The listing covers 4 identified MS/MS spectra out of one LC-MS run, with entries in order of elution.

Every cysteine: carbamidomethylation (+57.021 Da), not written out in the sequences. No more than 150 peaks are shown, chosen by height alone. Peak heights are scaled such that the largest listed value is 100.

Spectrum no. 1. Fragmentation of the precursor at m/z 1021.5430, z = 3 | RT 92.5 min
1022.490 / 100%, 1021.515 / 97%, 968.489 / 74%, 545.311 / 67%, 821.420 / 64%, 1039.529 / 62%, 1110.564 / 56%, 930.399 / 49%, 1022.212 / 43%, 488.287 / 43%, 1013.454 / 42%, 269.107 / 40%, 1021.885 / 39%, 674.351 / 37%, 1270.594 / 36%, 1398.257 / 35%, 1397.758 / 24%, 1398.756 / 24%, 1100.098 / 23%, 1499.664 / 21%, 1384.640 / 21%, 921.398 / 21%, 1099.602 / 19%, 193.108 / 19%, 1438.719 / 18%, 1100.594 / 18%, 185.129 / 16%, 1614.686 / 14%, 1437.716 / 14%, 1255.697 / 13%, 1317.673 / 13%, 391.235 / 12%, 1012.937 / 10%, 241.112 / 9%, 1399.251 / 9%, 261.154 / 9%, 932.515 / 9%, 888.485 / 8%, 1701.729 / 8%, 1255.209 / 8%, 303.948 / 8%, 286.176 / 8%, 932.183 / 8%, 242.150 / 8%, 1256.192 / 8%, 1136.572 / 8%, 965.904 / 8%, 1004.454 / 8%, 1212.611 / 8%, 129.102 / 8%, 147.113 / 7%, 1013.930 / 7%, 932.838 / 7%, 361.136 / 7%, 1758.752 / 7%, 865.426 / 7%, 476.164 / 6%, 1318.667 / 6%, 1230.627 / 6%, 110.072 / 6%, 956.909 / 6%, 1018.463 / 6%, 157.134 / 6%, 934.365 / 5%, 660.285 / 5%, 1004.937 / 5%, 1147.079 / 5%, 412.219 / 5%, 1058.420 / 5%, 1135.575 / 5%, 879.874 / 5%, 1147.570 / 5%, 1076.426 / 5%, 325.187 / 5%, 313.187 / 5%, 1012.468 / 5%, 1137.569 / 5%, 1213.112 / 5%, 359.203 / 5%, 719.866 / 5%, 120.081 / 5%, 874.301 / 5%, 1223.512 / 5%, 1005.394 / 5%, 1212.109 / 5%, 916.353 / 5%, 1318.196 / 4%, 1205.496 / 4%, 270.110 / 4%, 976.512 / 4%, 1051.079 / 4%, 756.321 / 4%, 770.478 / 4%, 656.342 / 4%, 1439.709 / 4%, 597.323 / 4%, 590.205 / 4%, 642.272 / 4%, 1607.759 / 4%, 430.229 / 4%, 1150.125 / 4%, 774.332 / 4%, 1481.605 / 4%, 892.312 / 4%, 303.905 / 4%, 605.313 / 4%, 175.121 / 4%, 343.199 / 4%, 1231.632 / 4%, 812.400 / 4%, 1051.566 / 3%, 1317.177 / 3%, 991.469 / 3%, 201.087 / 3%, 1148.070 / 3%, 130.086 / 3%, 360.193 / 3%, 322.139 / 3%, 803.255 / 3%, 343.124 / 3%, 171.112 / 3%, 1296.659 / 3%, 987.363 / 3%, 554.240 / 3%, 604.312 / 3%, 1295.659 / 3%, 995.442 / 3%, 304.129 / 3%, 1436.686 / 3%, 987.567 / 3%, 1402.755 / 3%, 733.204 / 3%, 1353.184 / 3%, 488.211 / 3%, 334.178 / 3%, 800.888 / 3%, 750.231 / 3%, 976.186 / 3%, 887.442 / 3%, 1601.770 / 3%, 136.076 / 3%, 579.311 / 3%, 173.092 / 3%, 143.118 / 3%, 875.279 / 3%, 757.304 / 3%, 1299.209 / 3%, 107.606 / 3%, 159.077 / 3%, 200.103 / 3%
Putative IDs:
* HMPTSPITPPPVPGERPPSSMVPSILVNK: 90%
Matched intensity: 17%
Backbone bonds with an ion: 9 of 28
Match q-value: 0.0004
Assignments: immonium H = 110.072, y1-H2O = 129.102, y1-NH3 = 130.086, y1 = 147.113, a2 = 241.112, y2 = 261.154, b2 = 269.107, b2 isotope = 270.110, y3-NH3 = 343.199, b5 = 554.240, y11-NH3++ = 579.311, y7 = 770.478, b8 = 865.426, y27+++ = 932.183, y27+++ isotope = 932.515, y20++ = 1051.079, y21++ = 1099.602, y21++ isotope = 1100.098, y21++ 2nd isotope = 1100.594, b22++ = 1147.079, y22++ = 1150.125, y24++ = 1255.209, b25++ = 1295.659, y27++ = 1397.758, y27++ isotope = 1398.257, y27++ 2nd isotope = 1398.756, y27++ 3rd isotope = 1399.251
Probably mixed in: LATGSDDNCAAFFEGPPFK (2+, m/z 1022.46): b2 = 185.129, b3 = 286.176, y3 = 391.235, b5 = 430.229, y4 = 488.287, y5 = 545.311, b7 = 660.285, y6 = 674.351, b8 = 774.332, y7 = 821.420, b9 = 934.365, y8 = 968.489, b10 = 1005.394, y9 = 1039.529, y10 = 1110.564, y11 = 1270.594, y12 = 1384.640, y13 = 1499.664, y14 = 1614.686, y15 = 1701.729, y16 = 1758.752

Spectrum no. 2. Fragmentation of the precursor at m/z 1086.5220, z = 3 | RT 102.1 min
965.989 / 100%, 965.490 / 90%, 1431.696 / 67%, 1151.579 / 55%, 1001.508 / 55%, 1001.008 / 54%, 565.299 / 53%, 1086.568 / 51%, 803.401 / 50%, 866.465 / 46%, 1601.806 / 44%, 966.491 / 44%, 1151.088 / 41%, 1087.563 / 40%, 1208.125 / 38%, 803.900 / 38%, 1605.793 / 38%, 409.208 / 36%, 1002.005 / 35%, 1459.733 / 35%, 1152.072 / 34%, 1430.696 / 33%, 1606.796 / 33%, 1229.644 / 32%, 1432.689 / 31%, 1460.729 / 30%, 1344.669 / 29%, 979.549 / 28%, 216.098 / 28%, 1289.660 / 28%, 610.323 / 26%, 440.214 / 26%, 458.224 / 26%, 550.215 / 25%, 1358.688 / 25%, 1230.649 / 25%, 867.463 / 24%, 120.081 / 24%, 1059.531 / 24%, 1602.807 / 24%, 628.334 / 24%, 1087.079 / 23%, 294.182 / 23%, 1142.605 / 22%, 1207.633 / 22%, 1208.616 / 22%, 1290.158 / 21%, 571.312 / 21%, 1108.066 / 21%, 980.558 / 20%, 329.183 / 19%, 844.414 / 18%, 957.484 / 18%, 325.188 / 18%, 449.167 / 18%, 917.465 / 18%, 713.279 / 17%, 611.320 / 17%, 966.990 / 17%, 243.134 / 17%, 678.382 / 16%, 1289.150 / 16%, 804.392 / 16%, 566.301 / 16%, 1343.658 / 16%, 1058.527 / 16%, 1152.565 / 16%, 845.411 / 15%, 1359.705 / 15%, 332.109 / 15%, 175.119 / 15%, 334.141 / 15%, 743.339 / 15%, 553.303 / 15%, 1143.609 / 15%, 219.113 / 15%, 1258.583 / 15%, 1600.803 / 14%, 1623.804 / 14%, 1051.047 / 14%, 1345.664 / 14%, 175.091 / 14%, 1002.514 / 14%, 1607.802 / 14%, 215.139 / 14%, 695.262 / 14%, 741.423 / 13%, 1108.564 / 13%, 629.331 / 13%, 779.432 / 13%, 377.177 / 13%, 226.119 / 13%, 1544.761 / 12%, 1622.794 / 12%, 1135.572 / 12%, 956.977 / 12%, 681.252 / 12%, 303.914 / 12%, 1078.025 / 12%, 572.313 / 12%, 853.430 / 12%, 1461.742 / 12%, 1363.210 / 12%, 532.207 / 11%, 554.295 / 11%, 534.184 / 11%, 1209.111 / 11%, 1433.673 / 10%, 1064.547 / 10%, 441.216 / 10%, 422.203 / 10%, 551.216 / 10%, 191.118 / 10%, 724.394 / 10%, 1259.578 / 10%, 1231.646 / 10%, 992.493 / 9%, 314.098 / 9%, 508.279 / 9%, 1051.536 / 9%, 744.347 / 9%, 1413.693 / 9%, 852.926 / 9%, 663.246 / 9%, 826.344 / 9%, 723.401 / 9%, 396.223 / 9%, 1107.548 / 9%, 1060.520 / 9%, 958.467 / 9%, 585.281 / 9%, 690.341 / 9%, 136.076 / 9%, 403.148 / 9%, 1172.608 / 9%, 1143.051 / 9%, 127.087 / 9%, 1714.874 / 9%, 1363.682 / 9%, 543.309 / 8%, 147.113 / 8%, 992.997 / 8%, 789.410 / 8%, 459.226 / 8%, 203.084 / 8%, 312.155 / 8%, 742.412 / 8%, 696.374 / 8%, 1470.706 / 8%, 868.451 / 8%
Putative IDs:
* AMDDTFYLSNVAPQVPHLNQNAWNNLER: 90%
Matched intensity: 36%
Backbone bonds with an ion: 13 of 27
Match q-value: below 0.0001
Assignments: immonium F = 120.081, immonium Y = 136.076, a2 = 175.091, y1 = 175.119, b2 = 203.084, internal DDT-H2O = 314.098, internal PQV = 325.188, internal DDT = 332.109, internal VAPQ = 396.223, b5 = 534.184, b6-H2O = 663.246, b6 = 681.252, y13++ = 803.401, y13++ isotope = 803.900, y14-NH3++ = 844.414, y14++ = 852.926, y14++ isotope = 853.430, y16-NH3++ = 956.977, y16-NH3++ isotope = 957.484, y16++ = 965.490, y16++ isotope = 965.989, y16++ 2nd isotope = 966.491, y16++ 3rd isotope = 966.990, y17-NH3++ = 992.493, y17-NH3++ isotope = 992.997, y17++ = 1001.008, y17++ isotope = 1001.508, y17++ 2nd isotope = 1002.005, y17++ 3rd isotope = 1002.514, y19++ = 1107.548, y20++ = 1151.088, y21++ = 1207.633, y21++ isotope = 1208.125, y21++ 2nd isotope = 1208.616, y21++ 3rd isotope = 1209.111, y10 = 1258.583, y10 isotope = 1259.578, y22++ = 1289.150, y22++ isotope = 1289.660, y22++ 2nd isotope = 1290.158, y25++ = 1470.706, y13 = 1605.793, y13 isotope = 1606.796, y13 2nd isotope = 1607.802
Probably mixed in: FADDTYTESYISTIGVDFK (2+, m/z 1086.50): y1 = 147.113, b2 = 219.113, y2 = 294.182, b3 = 334.141, y3 = 409.208, b4 = 449.167, y4 = 508.279, b5 = 550.215, y5 = 565.299, y6 = 678.382, b6 = 713.279, y7 = 779.432, y8 = 866.465, y9 = 979.549, y10 = 1142.605, y11 = 1229.644, y12 = 1358.688, y13 = 1459.733, y14 = 1622.794

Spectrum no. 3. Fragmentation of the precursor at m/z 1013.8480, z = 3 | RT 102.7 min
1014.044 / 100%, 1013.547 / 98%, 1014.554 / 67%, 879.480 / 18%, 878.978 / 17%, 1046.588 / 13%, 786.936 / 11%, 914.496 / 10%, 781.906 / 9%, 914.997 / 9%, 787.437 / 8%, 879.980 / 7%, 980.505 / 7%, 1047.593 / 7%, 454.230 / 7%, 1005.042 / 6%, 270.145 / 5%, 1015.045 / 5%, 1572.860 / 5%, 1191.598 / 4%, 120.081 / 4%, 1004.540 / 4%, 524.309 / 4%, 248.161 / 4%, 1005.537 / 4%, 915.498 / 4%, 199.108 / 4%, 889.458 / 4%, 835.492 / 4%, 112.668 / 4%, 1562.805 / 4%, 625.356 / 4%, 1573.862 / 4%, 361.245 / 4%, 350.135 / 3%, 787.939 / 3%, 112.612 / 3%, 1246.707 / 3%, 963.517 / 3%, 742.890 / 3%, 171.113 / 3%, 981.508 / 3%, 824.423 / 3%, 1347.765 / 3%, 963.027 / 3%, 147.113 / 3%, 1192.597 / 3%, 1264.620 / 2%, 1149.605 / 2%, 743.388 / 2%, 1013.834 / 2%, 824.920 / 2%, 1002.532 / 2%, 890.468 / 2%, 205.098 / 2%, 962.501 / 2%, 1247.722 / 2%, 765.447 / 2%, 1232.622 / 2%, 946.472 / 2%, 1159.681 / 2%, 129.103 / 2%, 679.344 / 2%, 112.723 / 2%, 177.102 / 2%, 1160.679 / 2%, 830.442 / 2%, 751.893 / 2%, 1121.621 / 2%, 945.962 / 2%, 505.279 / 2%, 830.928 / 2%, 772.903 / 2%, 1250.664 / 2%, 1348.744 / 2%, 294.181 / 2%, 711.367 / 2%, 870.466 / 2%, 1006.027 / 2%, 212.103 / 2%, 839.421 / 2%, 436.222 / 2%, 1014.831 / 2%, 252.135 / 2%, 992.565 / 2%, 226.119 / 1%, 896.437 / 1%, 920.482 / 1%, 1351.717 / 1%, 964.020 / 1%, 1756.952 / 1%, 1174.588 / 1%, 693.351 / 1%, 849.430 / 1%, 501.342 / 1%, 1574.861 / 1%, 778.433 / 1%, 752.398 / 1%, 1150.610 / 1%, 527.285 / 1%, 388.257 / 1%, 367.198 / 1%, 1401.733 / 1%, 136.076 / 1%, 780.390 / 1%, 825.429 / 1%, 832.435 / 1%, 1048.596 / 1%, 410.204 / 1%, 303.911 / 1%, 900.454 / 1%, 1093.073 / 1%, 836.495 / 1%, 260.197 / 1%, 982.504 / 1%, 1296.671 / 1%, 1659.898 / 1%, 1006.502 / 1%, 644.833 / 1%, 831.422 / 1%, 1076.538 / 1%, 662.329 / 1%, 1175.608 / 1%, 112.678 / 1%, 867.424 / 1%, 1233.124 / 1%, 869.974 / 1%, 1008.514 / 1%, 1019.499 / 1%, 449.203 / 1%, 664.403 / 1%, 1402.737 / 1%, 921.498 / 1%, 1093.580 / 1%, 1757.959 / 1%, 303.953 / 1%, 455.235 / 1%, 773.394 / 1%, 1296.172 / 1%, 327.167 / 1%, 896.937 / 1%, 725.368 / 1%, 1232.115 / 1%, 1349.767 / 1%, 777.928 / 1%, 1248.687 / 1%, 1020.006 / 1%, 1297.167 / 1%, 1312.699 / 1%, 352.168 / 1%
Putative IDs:
* SDFVKDYPRPIMPNMVFIGGINCLQK: 90%
Matched intensity: 8%
Backbone bonds with an ion: 14 of 25
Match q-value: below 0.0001
Assignments: immonium F = 120.081, y1-H2O = 129.103, immonium Y = 136.076, y1 = 147.113, b3 = 350.135, y3 = 388.257, b4 = 449.203, y5 = 662.329, b12++ = 725.368, y7 = 832.435, y8 = 889.458, y8 isotope = 890.468, b15++ = 896.437, b15++ isotope = 896.937, b16++ = 945.962, b16++ isotope = 946.472, y9 = 1002.532, b17++ = 1019.499, b17++ isotope = 1020.006, y19++ = 1093.073, y19++ isotope = 1093.580, y10 = 1149.605, y10 isotope = 1150.610, y20++ = 1174.588, y21++ = 1232.115, y21++ isotope = 1232.622, y21++ 2nd isotope = 1233.124, y11 = 1248.687, y22++ = 1296.172, y22++ isotope = 1296.671, y22++ 2nd isotope = 1297.167
Probably mixed in: TPAPSPQTSLPNPITYLTK (2+, m/z 1013.55): b2 = 199.108, y2 = 248.161, b3 = 270.145, y3 = 361.245, b4 = 367.198, b5 = 454.230, y4 = 524.309, y5 = 625.356, b7 = 679.344, b8 = 780.390, y7 = 835.492, b9 = 867.424, b10 = 980.505, y9 = 1046.588, b12 = 1191.598, y11 = 1246.707, b14 = 1401.733, y14 = 1572.860, y15 = 1659.898, y16 = 1756.952

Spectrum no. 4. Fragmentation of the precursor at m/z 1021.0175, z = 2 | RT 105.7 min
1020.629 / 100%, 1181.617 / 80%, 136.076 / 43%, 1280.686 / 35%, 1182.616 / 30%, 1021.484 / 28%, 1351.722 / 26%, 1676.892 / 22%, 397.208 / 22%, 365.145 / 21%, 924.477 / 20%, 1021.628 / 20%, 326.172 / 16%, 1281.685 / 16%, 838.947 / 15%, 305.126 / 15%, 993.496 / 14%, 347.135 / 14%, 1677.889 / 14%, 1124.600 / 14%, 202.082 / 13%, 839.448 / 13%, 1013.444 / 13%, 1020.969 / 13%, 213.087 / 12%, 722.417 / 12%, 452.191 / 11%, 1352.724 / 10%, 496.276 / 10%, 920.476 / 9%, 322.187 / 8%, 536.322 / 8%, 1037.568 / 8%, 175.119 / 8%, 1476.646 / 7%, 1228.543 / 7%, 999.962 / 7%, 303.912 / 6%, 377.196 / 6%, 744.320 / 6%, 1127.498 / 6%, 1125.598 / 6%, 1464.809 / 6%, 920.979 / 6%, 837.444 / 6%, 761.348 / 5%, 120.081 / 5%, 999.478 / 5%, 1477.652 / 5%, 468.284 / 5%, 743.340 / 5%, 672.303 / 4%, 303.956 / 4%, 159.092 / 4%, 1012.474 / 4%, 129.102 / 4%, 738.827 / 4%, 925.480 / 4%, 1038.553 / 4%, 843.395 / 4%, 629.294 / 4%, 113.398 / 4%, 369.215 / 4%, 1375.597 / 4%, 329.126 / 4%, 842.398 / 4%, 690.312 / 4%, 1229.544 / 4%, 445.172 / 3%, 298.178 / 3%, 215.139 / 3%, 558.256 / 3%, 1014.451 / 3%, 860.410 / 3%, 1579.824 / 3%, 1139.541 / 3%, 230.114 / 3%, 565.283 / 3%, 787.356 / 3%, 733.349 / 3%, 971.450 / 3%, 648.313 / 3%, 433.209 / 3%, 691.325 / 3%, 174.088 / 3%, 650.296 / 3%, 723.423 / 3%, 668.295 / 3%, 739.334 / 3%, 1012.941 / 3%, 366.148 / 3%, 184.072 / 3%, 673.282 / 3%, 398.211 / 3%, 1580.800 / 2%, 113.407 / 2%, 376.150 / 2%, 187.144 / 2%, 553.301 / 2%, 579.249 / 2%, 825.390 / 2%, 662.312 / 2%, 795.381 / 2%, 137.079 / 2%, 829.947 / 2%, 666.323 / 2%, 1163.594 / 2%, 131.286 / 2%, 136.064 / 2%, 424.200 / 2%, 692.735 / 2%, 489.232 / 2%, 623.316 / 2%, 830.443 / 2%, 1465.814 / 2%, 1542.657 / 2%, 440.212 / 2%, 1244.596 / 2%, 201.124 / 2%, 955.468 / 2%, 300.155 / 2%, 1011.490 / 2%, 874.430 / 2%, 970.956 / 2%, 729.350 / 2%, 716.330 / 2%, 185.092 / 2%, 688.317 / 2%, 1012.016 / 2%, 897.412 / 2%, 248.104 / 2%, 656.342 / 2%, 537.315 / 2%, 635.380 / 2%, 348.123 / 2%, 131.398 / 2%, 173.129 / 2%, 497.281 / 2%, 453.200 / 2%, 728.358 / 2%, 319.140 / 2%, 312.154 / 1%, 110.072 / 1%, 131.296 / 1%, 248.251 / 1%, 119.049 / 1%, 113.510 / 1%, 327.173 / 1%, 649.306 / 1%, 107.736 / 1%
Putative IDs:
* NSYPDLAVGSLSDSVTIFR: 99%
Matched intensity: 60%
Backbone bonds with an ion: 16 of 18
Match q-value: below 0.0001
Assignments: immonium F = 120.081, immonium Y = 136.076, immonium Y isotope = 137.079, internal SL-CO = 173.129, a2 = 174.088, y1 = 175.119, b2-H2O = 184.072, internal PD-CO = 185.092, internal TI-CO = 187.144, internal SL = 201.124, b2 = 202.082, internal PD = 213.087, internal TI = 215.139, internal DLA = 300.155, y2 = 322.187, internal PDL = 326.172, internal PDL isotope = 327.173, b3-H2O = 347.135, b3-NH3 = 348.123, b3 = 365.145, b3 isotope = 366.148, internal YPD = 376.150, internal PDLA = 397.208, internal PDLA isotope = 398.211, b4-NH3 = 445.172, internal YPDL = 489.232, internal PDLAV = 496.276, internal PDLAV isotope = 497.281, y4 = 536.322, internal PDLAVG = 553.301, y5 = 635.380, a6 = 662.312, b6-H2O = 672.303, b6-NH3 = 673.282, b6 = 690.312, y6 = 722.417, y6 isotope = 723.423, a7 = 733.349, b7-H2O = 743.340, b7-NH3 = 744.320, b7 = 761.348, y16-H2O++ = 829.947, y16-H2O++ isotope = 830.443, y7 = 837.444, y16++ = 838.947, y16++ isotope = 839.448, b8-H2O = 842.398, b8-NH3 = 843.395, b8 = 860.410, y17++ = 920.476, y17++ isotope = 920.979, y8 = 924.477, y8 isotope = 925.480, y18-NH3++ = 955.468, precursor-H2O++ = 1012.016, y9 = 1037.568, y10 = 1124.600, y10 isotope = 1125.598, y11-H2O = 1163.594, y11 = 1181.617, y11 isotope = 1182.616, y12 = 1280.686, y12 isotope = 1281.685, y13 = 1351.722, y13 isotope = 1352.724, y14 = 1464.809, y14 isotope = 1465.814, y15 = 1579.824, y16 = 1676.892, y16 isotope = 1677.889

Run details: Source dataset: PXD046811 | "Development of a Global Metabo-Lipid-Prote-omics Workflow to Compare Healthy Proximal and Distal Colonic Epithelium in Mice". Sample source (organism): Mus musculus. Recorded for this sample: genotype: wild type; health: healthy. Enzyme: trypsin. The instrument in this experiment was Q Exactive HF-X; ions were fragmented by HCD.